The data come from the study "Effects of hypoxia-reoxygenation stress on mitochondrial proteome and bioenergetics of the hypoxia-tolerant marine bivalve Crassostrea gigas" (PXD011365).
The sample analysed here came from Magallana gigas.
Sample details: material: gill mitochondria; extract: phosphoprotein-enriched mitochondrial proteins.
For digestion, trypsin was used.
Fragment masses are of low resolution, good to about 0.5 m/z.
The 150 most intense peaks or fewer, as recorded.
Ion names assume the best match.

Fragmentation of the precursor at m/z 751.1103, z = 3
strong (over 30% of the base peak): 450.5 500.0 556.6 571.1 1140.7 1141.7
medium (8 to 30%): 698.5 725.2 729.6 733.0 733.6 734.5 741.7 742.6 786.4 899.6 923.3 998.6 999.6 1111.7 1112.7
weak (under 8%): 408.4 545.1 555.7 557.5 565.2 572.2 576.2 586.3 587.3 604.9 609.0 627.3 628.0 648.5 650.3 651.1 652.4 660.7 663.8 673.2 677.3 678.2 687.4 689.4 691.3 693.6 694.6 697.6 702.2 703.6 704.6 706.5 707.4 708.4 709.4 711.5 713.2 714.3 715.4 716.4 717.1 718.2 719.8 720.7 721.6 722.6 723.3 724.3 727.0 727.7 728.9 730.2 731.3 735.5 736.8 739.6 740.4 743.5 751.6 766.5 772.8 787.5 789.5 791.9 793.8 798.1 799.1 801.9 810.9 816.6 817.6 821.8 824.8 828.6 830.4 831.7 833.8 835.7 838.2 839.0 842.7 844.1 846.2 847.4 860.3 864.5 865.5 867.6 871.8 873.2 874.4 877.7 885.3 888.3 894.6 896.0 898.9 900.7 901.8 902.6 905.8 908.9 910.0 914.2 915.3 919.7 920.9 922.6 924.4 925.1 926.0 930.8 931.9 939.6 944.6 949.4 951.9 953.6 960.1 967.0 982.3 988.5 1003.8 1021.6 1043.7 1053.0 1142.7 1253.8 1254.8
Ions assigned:
1140.7  y10
571.1  y10++
1253.8  y11 +I
733.6  y13++ +LV
786.4  b7
899.6  b8 +L
450.5  b8++
998.6  b9 +V
500.0  b9++
1111.7  b10 +I
556.6  b10++
787.5  b7 isotope
900.7  b8 isotope
999.6  b9 isotope
1112.7  b10 isotope
1141.7  y10 isotope
1254.8  y11 isotope
Sequences that fit:
#1 M[Oxidation]FLPAPILVIPPIIMSLLEK - confident
Molecular formula: C109H183N21O25S2
Mass error: -2.0 ppm
Explained intensity: 48%
Bonds covered: 4 of 19
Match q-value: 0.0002